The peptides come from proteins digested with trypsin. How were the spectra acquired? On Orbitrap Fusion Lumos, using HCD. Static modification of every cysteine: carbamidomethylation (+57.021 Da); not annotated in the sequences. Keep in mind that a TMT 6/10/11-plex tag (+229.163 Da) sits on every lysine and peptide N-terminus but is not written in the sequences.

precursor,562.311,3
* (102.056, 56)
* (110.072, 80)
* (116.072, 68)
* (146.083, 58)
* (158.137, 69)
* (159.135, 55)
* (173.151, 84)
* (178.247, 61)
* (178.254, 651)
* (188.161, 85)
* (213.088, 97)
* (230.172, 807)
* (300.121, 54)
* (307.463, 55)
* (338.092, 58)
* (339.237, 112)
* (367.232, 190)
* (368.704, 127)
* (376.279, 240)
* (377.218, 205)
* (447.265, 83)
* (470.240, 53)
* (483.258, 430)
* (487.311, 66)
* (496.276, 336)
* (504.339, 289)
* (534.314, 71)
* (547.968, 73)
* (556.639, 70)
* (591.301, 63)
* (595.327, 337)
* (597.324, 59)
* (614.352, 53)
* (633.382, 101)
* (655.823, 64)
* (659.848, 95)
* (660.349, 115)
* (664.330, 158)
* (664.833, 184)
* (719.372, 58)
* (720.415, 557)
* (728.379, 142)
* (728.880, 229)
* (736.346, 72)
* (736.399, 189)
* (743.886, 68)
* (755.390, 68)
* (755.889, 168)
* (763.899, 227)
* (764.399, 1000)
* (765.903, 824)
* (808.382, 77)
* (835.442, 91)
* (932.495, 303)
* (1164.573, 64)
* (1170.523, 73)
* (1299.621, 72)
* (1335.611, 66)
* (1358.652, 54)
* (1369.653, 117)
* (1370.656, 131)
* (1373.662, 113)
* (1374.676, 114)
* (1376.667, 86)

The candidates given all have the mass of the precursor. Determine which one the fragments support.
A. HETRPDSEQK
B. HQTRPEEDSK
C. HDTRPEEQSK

A fits best. For the b and y ions, the match counts are 14 for A, 3 for B and 5 for C.

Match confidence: 0.99
Peak assignments:
230.172  cleaved tag
720.415  y4
483.258  b6²⁺
595.327  y8²⁺
496.276  b2
932.495  y6
504.339  y2
376.279  y1
377.218  b4²⁺
367.232  b1
736.399  b4-NH3
368.704  b4-NH3²⁺
660.349  y9²⁺ 13C
339.237  a1
633.382  y3
659.848  y9²⁺
835.442  y5
110.072  imm(H)
556.639  prec-NH3³⁺
487.311  y2-NH3
591.301  b8²⁺
597.324  b3
102.056  imm(E)
300.121  int. PDS
470.240  int. TRPD